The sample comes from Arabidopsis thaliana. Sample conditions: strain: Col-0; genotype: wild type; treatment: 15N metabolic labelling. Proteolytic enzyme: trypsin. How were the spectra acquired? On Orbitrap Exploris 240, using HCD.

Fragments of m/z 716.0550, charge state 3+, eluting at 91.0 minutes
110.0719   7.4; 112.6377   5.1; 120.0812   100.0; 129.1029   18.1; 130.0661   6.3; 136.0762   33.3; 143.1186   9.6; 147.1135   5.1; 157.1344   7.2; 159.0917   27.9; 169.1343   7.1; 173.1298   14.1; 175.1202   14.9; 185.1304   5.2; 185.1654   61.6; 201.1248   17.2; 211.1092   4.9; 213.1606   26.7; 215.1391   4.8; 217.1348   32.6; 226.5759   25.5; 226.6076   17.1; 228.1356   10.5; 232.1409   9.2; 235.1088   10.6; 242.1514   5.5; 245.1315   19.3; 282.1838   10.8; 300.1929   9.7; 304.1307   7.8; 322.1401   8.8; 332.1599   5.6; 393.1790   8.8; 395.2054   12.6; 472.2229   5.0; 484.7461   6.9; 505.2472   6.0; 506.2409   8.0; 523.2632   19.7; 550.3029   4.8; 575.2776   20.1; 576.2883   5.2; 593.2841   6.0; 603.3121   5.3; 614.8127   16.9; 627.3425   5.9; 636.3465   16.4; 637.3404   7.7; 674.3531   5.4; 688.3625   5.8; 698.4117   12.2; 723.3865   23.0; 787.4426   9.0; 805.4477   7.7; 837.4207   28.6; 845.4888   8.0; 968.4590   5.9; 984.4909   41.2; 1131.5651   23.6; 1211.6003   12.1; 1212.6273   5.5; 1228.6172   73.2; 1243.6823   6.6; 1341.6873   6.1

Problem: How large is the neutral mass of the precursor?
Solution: Take the m/z, subtract 1.00728, multiply what remains by 3, and you get 2145.143 Da.

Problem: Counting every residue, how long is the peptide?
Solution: 19 amino acid residues.

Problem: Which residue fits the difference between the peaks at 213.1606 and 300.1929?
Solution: gap=87.0323; residue=serine (S); residue mass=87.0320

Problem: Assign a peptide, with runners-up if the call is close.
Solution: VISIASYALPFFNSLQYGR
Confidence: 0.99

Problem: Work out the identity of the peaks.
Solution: imm. F = 120.0812 | imm. Y = 136.0762 | internal IA-28 = 157.1344 | internal IS-28 = 173.1298 | y1 = 175.1202 | internal IA = 185.1304 | a2 = 185.1654 | internal IS = 201.1248 | b2 = 213.1606 | internal PF-28 = 217.1348 | y2 = 232.1409 | internal YA = 235.1088 | internal LQ = 242.1514 | internal PF = 245.1315 | b3-18 = 282.1838 | b3 = 300.1929 | internal ASY-18 = 304.1307 | internal ASY = 322.1401 | internal ASYA = 393.1790 | y3 = 395.2054 | y4-17 = 506.2409 | y4 = 523.2632 | y10^2+ = 614.8127 | y5 = 636.3465 | y6 = 723.3865 | b8-18 = 787.4426 | b8 = 805.4477 | y7 = 837.4207 | y8 = 984.4909 | y9 = 1131.5651 | y10-17 = 1211.6003 | y10 = 1228.6172 | y11 = 1341.6873

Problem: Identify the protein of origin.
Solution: Protein TIC 20-II, chloroplastic (TIC20-II, O82251), residues 61 to 79 (other genes whose proteins hold it: 1).

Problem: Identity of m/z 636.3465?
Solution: Identity of m/z 636.3465: y5 - the last 5 residues (LQYGR), charge 1+.